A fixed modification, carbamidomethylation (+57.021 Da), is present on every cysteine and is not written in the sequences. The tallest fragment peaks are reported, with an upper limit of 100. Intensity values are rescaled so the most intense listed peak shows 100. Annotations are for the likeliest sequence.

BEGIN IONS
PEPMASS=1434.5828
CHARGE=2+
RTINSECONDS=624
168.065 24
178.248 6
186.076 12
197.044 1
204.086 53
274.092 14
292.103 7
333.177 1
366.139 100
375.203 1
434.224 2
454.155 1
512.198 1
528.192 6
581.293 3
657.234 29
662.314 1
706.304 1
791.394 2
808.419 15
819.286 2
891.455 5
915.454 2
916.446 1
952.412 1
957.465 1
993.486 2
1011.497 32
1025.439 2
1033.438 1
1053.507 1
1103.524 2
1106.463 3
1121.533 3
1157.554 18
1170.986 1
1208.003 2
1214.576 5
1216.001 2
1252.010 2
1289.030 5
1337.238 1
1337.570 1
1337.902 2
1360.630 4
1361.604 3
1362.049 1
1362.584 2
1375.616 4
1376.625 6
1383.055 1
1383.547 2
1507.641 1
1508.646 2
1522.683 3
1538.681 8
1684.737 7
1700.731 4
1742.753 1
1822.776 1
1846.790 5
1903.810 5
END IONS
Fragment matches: none
Top hit: not identified

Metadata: The origin of the sample is Homo sapiens. The sample: material: blood plasma IgG; clinical group: healthy control. Cleaved with trypsin. Instrument used: Orbitrap Fusion Lumos. Fragmentation used: HCD.